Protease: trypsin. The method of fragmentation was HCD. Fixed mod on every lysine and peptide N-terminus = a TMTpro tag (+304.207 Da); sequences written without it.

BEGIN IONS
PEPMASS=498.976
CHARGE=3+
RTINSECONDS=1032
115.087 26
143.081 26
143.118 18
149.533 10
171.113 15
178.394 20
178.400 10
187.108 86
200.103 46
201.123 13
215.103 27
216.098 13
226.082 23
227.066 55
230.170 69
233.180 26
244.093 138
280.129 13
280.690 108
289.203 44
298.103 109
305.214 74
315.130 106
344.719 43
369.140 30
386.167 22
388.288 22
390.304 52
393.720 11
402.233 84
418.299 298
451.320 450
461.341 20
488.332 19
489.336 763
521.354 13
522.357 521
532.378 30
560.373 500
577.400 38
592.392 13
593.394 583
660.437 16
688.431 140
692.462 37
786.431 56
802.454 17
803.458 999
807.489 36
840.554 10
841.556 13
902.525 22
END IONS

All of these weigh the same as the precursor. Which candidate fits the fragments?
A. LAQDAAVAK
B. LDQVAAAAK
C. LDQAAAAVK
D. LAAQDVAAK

Option D: LAAQDVAAK. Matched fragment ions of the b and y series: 6 for A, 5 for B, 4 for C and 11 for D.

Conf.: 0.99
Fragment ions:
| m/z | ion |
|---|---|
| 115.087 | int AA-CO |
| 143.081 | int AA |
| 143.118 | int VA-CO |
| 171.113 | int VA |
| 187.108 | int DV-CO |
| 200.103 | int AQ |
| 215.103 | int DV |
| 216.098 | int QD-CO |
| 244.093 | int QD |
| 305.214 | cleaved tag |
| 315.130 | int AQD |
| 386.167 | int AAQD |
| 390.304 | a_1+ |
| 418.299 | b_1+ |
| 451.320 | y_1+ |
| 461.341 | a_2+ |
| 489.336 | b_2+ |
| 522.357 | y_2+ |
| 532.378 | a_3+ |
| 560.373 | b_3+ |
| 593.394 | y_3+ |
| 660.437 | a_4+ |
| 688.431 | b_4+ |
| 692.462 | y_4+ |
| 786.431 | b_5-NH3+ |
| 803.458 | b_5+ |
| 807.489 | y_5+ |
| 902.525 | b_6+ |